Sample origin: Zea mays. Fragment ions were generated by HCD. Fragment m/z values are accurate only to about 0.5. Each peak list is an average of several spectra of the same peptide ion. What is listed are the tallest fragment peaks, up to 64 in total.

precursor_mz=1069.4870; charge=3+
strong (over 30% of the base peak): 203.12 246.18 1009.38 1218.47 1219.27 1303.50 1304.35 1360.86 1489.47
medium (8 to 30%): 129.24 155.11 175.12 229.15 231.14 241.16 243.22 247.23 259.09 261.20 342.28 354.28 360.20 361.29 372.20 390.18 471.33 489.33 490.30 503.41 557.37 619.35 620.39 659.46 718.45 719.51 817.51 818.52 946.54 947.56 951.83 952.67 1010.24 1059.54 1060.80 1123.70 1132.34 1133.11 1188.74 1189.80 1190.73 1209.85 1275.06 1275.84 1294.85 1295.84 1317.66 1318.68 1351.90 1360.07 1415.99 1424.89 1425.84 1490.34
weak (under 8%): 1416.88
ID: VMEELGLGDMDDRNNSIEELEVVEEDAR
Estimated confidence: 99%
Molecular formula: C130H212N36O54S2
Monoisotopic mass: 3205.4391 Da
Explained intensity: 56%
Bond coverage: 21 of 27
Residues whose order the peaks leave open: V1-M2, M10-D11, R13-I17
Explained peaks: 175.12 y1 | 203.12 a2 | 231.14 b2 | 246.18 y2 | 342.28 b3-H2O | 360.20 b3 | 361.29 y3 | 471.33 b4-H2O | 489.33 b4 | 490.30 y4 | 619.35 y5 | 620.39 y5 13C | 659.46 b6 or y11++ | 718.45 y6 | 719.51 y6 13C | 817.51 y7 | 818.52 y7 13C | 946.54 y8 | 947.56 y8 13C | 951.83 y16++ | 1009.38 y17++ | 1059.54 y9 | 1132.34 y19++ | 1188.74 y10 | 1189.80 y20++ | 1218.47 y21++ | 1275.06 y22++ | 1294.85 b23++ | 1303.50 y23++ | 1317.66 y11 | 1318.68 y11 13C | 1360.07 y24++